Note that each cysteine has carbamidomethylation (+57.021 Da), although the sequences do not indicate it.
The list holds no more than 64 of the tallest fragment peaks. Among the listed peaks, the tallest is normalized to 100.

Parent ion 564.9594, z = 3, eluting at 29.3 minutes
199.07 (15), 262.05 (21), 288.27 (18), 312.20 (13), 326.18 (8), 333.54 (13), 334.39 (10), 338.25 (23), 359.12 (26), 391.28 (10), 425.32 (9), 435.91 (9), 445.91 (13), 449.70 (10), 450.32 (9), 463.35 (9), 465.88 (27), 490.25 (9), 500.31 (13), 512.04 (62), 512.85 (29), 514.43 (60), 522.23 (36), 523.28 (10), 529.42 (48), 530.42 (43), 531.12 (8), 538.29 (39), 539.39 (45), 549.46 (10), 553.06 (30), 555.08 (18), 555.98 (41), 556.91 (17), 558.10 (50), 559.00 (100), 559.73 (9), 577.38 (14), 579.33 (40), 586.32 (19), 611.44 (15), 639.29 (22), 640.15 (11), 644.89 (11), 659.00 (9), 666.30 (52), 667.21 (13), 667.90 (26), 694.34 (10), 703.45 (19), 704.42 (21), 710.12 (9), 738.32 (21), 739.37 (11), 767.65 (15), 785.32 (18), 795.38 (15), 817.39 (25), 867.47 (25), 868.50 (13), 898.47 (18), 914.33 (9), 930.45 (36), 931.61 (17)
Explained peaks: y2 +IR at 288.27, y3 +A at 359.12, y4 +Y at 522.23, y5 +G at 579.33, y6 +S at 666.30, y7 +E at 795.38, b6 at 785.32, b7 +I at 898.47, b7 2+ at 449.70, b8 2+ +E at 514.43, b9 2+ +S at 558.10, b10 2+ +G at 586.32, b11 2+ +Y at 667.90, b12 2+ +A at 703.45, b10-H2O 2+ at 577.38, parent-H2O 3+ at 559.00, y4 iso1 at 523.28, y6 iso1 at 667.21
Candidate sequences:
#1 YIHELEIESGYAIR, 99%
Molecular formula: C77H117N19O24
Calculated monoisotopic mass: 1691.8519 Da
Precursor mass error: +2.6 ppm
Intensity explained: 38%
Bond coverage: 7 of 13
Protein match: Polysaccharide biosynthesis protein CapD-like domain-containing protein (B2M23_14030, A0AAC9W3Z8)
Protein positions: 331-344
Protein's organism: Eubacterium limosum
Observed mass: 1691.856 Da
Order not fixed by the main ion series: Y1-E6, I13-R14

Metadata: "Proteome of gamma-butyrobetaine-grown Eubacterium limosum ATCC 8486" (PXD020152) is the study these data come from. Sample organism: Eubacterium limosum. Conditions of this sample: strain: ATCC 8486; genome: CP019962.1; material: cells; treatment: gamma-butyrobetaine as growth substrate; dose: 50 mM; medium: defined anaerobic low salt medium. The peptides come from proteins digested with trypsin. Measurements were performed with Orbitrap Fusion as the instrument. Low-resolution MS/MS; allow 0.5 m/z on fragment masses.